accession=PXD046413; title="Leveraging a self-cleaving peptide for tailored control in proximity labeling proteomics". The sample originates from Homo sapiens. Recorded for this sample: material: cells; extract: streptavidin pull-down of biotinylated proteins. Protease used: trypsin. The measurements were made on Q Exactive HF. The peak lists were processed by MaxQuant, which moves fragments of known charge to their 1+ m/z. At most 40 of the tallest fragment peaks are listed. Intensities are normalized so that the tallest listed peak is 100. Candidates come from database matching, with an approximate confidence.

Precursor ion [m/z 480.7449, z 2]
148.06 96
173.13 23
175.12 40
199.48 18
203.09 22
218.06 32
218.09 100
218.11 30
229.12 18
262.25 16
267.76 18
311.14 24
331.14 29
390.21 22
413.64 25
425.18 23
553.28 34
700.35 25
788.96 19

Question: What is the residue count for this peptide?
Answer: Number of residues: 7.

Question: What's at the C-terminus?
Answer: The residue is glutamate (E).

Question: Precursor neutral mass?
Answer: 959.475 Da, calculated as (m/z − 1.00728) × 2.

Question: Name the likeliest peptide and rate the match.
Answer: KNFYFLE - fairly high

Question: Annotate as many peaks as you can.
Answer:
- y1, 148.06
- b3, 390.21
- internal NFY, 425.18
- b4, 553.28
- b5, 700.35

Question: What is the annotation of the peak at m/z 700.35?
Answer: The peak at m/z 700.35 belongs to b5, i.e. the first 5 residues (KNFYF), charge 1+.